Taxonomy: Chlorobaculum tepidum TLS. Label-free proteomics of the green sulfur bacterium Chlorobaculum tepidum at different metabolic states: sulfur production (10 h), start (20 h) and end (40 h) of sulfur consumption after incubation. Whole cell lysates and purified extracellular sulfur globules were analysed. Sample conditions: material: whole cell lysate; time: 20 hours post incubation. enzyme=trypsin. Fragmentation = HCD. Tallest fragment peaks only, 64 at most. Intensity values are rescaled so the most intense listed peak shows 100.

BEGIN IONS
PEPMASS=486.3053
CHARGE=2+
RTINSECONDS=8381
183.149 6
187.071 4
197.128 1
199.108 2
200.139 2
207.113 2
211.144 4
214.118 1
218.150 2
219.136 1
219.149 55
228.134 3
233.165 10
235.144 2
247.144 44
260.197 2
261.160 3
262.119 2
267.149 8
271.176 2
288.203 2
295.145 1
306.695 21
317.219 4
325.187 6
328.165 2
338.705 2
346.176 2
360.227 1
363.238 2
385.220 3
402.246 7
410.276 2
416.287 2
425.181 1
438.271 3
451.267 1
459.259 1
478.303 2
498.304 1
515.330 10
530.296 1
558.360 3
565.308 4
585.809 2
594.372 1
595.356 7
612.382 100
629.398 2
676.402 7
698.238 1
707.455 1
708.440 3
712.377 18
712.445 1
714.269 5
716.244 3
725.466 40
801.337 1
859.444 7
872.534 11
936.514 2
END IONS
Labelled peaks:
288.203  y2
402.246  y3
515.330  y4
612.382  y5
306.695  y5(2+)
725.466  y6
363.238  y6(2+)
872.534  y7
247.144  b2
360.227  b3
271.176  y2-NH3
385.220  y3-NH3
498.304  y4-NH3
595.356  y5-NH3
708.440  y6-NH3
219.149  a2
183.149  internal-LP-CO
200.139  internal-LN-CO
211.144  internal-LP
228.134  internal-LN
233.165  internal-FL-CO
261.160  internal-FL
325.187  internal-PLN
438.271  internal-LPLN
Match: VFLPLNIR
Confidence: near certain
Molecular formula: C47H78N12O10 | Precursor mass error: -0.3 ppm | Matched intensity: 77% | Backbone bonds with an ion: 6 of 7 | Protein: precorrin-2 dehydrogenase (CT2239, Q8KAC4) | Measured neutral mass: 970.596 Da